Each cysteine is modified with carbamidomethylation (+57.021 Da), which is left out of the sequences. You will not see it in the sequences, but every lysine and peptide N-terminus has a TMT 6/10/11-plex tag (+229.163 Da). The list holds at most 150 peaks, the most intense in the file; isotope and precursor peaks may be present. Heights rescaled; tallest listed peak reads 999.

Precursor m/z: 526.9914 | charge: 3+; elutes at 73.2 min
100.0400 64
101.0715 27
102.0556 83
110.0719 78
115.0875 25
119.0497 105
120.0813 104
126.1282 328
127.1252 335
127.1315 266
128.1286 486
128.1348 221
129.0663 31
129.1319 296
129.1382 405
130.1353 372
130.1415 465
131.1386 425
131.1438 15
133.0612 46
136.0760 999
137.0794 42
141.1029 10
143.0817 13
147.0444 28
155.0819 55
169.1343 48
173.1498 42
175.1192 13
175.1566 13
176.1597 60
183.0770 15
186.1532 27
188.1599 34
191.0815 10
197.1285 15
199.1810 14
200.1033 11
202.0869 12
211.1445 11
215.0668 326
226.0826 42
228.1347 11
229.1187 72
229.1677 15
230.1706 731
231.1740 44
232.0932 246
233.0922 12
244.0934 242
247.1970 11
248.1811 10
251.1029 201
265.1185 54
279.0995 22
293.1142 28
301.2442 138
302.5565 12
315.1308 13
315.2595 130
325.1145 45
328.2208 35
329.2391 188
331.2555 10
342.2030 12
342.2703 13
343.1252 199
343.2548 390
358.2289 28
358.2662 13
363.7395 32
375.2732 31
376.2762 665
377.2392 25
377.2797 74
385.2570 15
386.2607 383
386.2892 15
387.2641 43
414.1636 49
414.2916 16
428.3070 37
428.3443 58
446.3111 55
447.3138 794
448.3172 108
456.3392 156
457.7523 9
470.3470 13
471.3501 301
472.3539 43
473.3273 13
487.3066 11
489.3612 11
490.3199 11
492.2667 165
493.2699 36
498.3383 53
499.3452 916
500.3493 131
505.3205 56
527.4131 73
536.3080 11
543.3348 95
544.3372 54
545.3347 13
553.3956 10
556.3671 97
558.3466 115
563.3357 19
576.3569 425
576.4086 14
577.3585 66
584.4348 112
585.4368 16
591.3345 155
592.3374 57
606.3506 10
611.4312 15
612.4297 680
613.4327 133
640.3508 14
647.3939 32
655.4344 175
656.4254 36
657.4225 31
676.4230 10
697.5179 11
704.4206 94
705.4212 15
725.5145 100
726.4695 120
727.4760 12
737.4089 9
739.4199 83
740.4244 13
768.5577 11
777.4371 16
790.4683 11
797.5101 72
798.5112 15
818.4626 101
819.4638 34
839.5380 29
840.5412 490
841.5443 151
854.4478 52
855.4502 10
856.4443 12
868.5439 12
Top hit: VGLLLDYEAK
Match confidence: almost certain
PTMs: only the fixed ones; Chemical formula: C68[13C]8H125N13[15N]2O20; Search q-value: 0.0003; Protein match: SPRY domain-containing protein 4 (Spryd4, Q91WK1); Residues: 151-160; Residues whose order the peaks leave open: none
Fragment matches: 102.0556 [imm(E)], 126.1282 [reporter ion], 127.1252 [reporter ion], 127.1315 [reporter ion], 128.1286 [reporter ion], 128.1348 [reporter ion], 129.1319 [reporter ion], 129.1382 [reporter ion], 130.1353 [reporter ion], 130.1415 [reporter ion], 131.1386 [reporter ion], 131.1438 [reporter ion], 136.0760 [imm(Y)], 137.0794 [imm(Y) 13C], 229.1187 [internal LD], 230.1706 [intact tag], 231.1740 [intact tag 13C], 251.1029 [internal DY-CO], 265.1185 [internal YE-CO], 279.0995 [internal DY], 293.1142 [internal YE], 301.2442 [a1], 329.2391 [b1], 342.2030 [internal LLD], 358.2662 [a2], 376.2762 [y1], 377.2797 [y1 13C], 386.2607 [b2], 387.2641 [b2 13C], 447.3138 [y2], 448.3172 [y2 13C], 471.3501 [a3], 472.3539 [a3 13C], 499.3452 [b3], 500.3493 [b3 13C], 558.3466 [y3-H2O], 576.3569 [y3], 577.3585 [y3 13C], 584.4348 [a4], 585.4368 [a4 13C], 612.4297 [b4], 613.4327 [b4 13C], 697.5179 [a5], 725.5145 [b5], 739.4199 [y4], 740.4244 [y4 13C], 840.5412 [b6], 841.5443 [b6 13C], 854.4478 [y5], 855.4502 [y5 13C]
Likely co-fragmented peptide: FDVINLAAEK, 3+, precursor 526.65. Ions: 492.2667 [b2], 505.3205 [y2], 591.3345 [b3], 647.3939 [y4], 704.4206 [b4], 818.4626 [b5]

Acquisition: Organism of origin: Mus musculus. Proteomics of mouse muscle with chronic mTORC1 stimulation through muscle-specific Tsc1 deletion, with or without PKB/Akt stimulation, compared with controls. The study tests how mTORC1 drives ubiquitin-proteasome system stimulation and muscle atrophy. Sample details: material: skeletal muscle. The digesting enzyme was trypsin. Instrument used: Q Exactive HF.